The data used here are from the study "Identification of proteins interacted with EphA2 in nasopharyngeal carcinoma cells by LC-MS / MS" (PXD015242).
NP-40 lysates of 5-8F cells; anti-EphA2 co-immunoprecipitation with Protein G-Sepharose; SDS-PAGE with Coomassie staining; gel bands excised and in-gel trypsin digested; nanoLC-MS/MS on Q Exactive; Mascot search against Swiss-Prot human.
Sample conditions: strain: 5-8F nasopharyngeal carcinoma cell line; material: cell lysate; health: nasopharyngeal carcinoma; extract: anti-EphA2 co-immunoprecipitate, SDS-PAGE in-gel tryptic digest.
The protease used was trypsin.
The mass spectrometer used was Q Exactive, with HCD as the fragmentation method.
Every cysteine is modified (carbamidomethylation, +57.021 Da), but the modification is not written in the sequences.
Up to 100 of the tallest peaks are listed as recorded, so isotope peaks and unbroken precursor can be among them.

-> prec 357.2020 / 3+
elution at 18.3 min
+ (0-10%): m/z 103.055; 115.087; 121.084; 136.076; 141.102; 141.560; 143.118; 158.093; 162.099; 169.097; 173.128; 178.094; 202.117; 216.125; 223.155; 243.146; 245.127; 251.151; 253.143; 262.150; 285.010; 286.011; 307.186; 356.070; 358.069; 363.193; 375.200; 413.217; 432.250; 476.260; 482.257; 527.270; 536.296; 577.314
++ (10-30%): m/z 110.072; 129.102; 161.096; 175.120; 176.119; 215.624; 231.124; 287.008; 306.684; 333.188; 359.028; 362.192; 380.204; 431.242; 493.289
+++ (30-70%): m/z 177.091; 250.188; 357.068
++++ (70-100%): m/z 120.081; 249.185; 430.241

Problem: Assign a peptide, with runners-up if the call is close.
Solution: NKHIFPASR
ID confidence: very strong, 99%
Competing matches: none

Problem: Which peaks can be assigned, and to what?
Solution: 110.07 = imm H; 120.08 = imm F; 121.08 = imm F+i; 141.10 = int(PA-CO); 158.09 = y1-NH3; 169.10 = int(PA); 175.12 = y1; 215.62 = y4^2; 216.13 = y4^2+i; 223.16 = int(HI-CO); 243.15 = b2; 245.13 = y2-NH3; 251.15 = int(HI); 262.15 = y2; 333.19 = y3; 362.19 = b3-H2O; 363.19 = b3-H2O+i; 380.20 = b3; 413.22 = y4-NH3; 430.24 = y4; 431.24 = y4+i; 432.25 = y4+2i; 476.26 = b4-NH3; 493.29 = b4; 577.31 = y5